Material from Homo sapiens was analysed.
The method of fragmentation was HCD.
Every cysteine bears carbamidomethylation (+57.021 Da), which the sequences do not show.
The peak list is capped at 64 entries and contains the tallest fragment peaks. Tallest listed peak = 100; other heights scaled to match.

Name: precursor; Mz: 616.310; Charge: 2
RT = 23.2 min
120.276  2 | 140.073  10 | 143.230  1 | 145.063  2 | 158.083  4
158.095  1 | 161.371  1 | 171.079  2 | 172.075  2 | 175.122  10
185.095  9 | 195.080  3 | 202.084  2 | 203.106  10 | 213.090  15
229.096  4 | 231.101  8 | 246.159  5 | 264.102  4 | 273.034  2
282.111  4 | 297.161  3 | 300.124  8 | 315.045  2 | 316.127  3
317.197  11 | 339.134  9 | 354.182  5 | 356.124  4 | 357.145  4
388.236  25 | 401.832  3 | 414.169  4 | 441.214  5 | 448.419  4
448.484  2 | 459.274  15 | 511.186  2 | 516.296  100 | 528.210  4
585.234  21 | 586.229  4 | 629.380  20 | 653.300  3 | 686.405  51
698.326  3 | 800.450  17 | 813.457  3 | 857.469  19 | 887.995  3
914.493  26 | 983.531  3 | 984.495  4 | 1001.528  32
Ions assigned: y1 = 175.122; y2 = 246.159; y3 = 317.197; y4 = 388.236; y5 = 459.274; y6 = 516.296; y7 = 629.380; y8 = 686.405; y9 = 800.450; y10 = 857.469; y11 = 914.493; y12 = 1001.528; b2 = 231.101; y1-NH3 = 158.095; y12-NH3 = 984.495; b2-H2O = 213.090; b3-H2O = 300.124; b4-H2O = 357.145; b5-H2O = 414.169; b6-H2O = 528.210; b7-H2O = 585.234; b8-H2O = 698.326; a2 = 203.106; internal-SG = 145.063; internal-GN = 172.075; internal-SGG = 202.084; internal-GGN = 229.096; internal-SGGN = 316.127
Call: ETSGGNGLGAAAAR
Match probability: 0.99
Formula: C48H82N18O20
Calculated monoisotopic mass: 1230.5953 Da
Explained intensity: 82%
From protein: Ubiquitin carboxyl-terminal hydrolase MINDY-2 (MINDY2, Q8NBR6)
Location: 47-60
Measured neutral mass: 1230.605 Da
Residues whose order the peaks leave open: E1-T2